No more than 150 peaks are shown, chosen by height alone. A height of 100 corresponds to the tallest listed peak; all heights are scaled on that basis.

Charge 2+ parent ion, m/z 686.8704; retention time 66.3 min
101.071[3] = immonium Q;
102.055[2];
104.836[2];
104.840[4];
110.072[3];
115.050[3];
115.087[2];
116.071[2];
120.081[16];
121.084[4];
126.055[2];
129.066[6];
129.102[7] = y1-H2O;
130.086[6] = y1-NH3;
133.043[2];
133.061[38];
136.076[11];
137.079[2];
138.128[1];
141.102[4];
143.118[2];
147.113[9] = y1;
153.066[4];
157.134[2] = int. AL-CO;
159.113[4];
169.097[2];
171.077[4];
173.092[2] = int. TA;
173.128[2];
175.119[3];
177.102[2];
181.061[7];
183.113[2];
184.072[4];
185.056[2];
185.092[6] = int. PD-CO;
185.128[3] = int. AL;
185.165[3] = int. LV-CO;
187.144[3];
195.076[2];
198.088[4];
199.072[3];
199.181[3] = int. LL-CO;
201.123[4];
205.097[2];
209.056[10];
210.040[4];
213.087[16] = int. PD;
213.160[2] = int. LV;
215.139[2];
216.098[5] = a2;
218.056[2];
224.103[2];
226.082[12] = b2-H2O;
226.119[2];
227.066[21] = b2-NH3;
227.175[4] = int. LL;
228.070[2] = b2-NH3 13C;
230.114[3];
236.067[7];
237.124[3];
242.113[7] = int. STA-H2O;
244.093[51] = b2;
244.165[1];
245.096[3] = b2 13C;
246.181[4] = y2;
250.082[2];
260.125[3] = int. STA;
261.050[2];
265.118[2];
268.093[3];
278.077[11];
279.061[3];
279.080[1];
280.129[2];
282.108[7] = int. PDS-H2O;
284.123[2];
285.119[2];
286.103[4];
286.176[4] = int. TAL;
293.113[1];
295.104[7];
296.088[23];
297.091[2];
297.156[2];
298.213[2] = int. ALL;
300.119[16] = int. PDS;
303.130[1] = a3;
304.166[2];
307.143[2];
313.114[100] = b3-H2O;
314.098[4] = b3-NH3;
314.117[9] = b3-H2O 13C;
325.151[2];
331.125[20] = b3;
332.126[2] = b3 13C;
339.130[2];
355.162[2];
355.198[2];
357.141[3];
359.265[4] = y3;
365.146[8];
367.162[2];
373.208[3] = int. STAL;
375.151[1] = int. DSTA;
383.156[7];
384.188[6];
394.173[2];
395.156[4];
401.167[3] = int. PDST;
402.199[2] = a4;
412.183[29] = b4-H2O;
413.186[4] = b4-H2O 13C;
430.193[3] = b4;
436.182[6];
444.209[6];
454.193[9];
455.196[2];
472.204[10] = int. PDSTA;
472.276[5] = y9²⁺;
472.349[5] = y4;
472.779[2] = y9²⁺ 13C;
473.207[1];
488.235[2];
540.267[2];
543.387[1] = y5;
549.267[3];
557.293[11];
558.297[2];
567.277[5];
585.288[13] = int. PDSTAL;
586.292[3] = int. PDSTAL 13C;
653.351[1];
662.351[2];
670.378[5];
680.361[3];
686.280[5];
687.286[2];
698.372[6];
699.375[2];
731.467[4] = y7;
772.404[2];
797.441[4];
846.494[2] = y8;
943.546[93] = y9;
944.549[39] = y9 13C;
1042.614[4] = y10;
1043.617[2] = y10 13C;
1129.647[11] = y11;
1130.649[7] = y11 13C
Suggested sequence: DQSVPDSTALLVK
Assignment confidence: confident, 99%
Elemental formula: C59H101N15O22
Protein match: Arrestin domain containing protein (bma-arrd-25, A0A0J9XZ19)
Protein's organism: Brugia malayi
Neutral mass: 1371.726 Da
Residues the ladder does not order: D1-Q2, S7-T8

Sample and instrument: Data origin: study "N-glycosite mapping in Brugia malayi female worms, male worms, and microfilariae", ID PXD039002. Sample origin: Brugia malayi. Enzyme: trypsin. Fragmentation: HCD; instrument: Q Exactive.